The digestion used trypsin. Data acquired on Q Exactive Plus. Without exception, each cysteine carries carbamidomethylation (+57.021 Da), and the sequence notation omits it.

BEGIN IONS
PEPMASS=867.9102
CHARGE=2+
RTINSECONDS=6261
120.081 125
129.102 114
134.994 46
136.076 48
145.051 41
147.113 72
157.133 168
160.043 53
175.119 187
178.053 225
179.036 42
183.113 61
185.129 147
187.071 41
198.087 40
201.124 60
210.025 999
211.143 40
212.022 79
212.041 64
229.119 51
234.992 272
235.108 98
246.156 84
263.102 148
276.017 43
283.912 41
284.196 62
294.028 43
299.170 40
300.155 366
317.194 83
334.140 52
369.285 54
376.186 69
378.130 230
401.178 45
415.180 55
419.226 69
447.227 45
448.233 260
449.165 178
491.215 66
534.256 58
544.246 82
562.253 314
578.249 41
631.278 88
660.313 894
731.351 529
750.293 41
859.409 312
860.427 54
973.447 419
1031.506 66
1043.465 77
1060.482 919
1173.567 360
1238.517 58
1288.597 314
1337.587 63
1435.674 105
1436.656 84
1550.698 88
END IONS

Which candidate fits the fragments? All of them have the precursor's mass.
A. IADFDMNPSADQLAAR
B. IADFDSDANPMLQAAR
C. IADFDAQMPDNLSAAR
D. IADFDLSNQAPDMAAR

IADFDLSNQAPDMAAR, choice D. Matched b and y fragment ions: 11 for A, 11 for B, 11 for C and 17 for D.

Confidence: almost certain, 99%
Annotated peaks: 175.119: y1, 246.156: y2, 317.194: y3, 448.233: y4, 660.313: y6, 731.351: y7, 859.409: y8, 973.447: y9, 1060.482: y10, 1173.567: y11, 1288.597: y12, 1435.674: y13, 1550.698: y14, 185.129: b2, 300.155: b3, 447.227: b4, 562.253: b5, 1043.465: y10-NH3, 544.246: b5-H2O, 157.133: a2, 419.226: a4, 534.256: a5, 183.113: int. LS-H2O, 187.071: int. AD, 201.124: int. LS, 229.119: int. DL, 235.108: int. DF-CO, 263.102: int. DF, 334.140: int. ADF, 376.186: int. FDL, 378.130: int. DFD, 401.178: int. SNQA, 449.165: int. ADFD, 491.215: int. DFDL, 120.081: F immonium